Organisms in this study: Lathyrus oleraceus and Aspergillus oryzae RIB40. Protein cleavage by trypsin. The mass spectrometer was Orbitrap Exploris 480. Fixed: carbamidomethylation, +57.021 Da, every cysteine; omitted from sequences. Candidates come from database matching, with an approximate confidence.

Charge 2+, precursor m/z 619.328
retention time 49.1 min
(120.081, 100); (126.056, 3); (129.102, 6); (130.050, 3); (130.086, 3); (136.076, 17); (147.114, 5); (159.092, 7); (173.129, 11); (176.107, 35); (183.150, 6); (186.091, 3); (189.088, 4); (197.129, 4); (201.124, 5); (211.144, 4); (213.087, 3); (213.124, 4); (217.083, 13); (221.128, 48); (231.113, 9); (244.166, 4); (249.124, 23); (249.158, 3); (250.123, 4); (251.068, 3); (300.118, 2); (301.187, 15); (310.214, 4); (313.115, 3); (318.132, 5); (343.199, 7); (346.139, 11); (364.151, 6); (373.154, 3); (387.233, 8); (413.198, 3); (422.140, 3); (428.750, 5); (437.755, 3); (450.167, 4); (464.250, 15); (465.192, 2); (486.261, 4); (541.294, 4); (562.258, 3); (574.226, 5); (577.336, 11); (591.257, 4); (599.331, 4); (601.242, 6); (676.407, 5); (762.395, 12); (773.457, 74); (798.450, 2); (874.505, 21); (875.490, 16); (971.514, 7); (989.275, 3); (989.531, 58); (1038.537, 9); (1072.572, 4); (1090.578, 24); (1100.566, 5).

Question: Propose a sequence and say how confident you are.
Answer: FTDTPVLYGPK
Confidence: 99%
Next best: none close

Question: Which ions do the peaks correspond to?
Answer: 120.08 [imm F], 129.10 [y1-H2O], 130.09 [y1-NH3], 136.08 [imm Y], 147.11 [y1], 189.09 [int. TD-CO], 197.13 [int. PV], 217.08 [int. TD], 221.13 [a2], 231.11 [b2-H2O], 244.17 [y2], 249.12 [b2], 300.12 [int. TDT-H2O], 301.19 [y3], 310.21 [int. PVL], 318.13 [int. TDT], 346.14 [b3-H2O], 364.15 [b3], 387.23 [y7++], 428.75 [y8-H2O++], 437.76 [y8++], 464.25 [y4], 486.26 [y9-H2O++], 577.34 [y5], 676.41 [y6], 773.46 [y7], 874.51 [y8], 971.51 [y9-H2O], 989.53 [y9], 1072.57 [y10-H2O], 1090.58 [y10]